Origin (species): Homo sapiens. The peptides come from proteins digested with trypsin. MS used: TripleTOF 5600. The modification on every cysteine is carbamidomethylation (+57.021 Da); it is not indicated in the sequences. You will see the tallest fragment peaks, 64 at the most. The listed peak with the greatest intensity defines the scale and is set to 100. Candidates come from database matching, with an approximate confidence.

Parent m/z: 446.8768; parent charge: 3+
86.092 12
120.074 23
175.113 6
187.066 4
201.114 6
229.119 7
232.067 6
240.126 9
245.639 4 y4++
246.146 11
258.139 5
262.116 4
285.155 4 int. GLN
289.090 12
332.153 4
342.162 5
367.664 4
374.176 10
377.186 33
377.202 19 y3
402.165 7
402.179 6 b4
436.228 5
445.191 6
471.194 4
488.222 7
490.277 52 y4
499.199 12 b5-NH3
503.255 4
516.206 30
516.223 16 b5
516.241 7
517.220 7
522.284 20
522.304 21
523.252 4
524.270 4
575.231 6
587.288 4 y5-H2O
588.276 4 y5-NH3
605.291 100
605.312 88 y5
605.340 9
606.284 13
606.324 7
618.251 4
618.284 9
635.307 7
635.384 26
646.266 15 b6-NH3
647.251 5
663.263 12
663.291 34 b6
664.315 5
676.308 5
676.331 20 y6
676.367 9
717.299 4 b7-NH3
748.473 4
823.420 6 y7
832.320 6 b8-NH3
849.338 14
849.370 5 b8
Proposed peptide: ACGLNFADLMAR
Probability correct: 99%
Modifications: only the fixed ones
Chemical formula: C56H91N17O17S2
Matched intensity: 36%
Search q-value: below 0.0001
Source protein: Synaptic vesicle membrane protein VAT-1 homolog (VAT1, Q99536)
Species: Homo sapiens
Observed mass: 1337.609 Da
Residues the ladder does not order: A1-L4, M10-R12